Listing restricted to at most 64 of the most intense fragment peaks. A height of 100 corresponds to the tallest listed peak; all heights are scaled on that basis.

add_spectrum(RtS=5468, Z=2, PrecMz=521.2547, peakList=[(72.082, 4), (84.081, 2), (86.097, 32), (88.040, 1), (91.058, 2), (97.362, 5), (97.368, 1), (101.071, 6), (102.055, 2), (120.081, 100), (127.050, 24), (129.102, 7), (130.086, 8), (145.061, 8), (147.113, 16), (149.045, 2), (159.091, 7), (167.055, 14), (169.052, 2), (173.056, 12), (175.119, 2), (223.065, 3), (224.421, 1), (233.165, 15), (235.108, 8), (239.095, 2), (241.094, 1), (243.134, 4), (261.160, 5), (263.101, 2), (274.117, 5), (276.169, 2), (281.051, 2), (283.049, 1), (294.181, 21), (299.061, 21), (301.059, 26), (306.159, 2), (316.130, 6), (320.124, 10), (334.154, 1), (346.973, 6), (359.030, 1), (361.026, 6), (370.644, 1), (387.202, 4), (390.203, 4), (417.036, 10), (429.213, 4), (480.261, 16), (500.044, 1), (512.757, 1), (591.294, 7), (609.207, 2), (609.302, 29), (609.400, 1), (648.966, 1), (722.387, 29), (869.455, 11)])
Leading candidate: GDFLEWFK
Probability: 99%
PTMs: none
Precursor mass error: -1.8 ppm
Explained intensity: 70%
Bond coverage: 6 of 7
From protein: Xylose isomerase domain protein TIM barrel (Pden_1679, A1B2N2)
Position in protein: 36-43
Order not fixed by the main ion series: G1-D2
Marked peaks:
- y1 +K, 147.113
- y2 +F, 294.181
- y3 +W, 480.261
- y4 +E, 609.302
- y5 +L, 722.387
- y6 +F, 869.455
- b2 +GD, 173.056
- b3 +F, 320.124
- y1-H2O, 129.102
- y1-NH3, 130.086
- y2-H2O, 276.169
- y4-H2O, 591.294
- a2, 145.061
- internal-FL-CO, 233.165
- internal-DF-CO, 235.108
- internal-LE, 243.134
- internal-FL, 261.160
- internal-DF, 263.101
- internal-WF-CO, 306.159
- internal-EW, 316.130
- internal-WF, 334.154
- internal-FLE, 390.203
- internal-LEW, 429.213
- imm K-NH3, 84.081
- imm L/I, 86.097
- imm D, 88.040
- imm E, 102.055
- imm F, 120.081
- imm W, 159.091

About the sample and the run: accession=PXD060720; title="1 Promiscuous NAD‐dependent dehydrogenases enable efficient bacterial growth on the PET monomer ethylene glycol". Sample source (organism): Paracoccus denitrificans SD1. Enzyme used for proteolysis: trypsin. Recorded with HCD fragmentation (instrument: Orbitrap Exploris 480).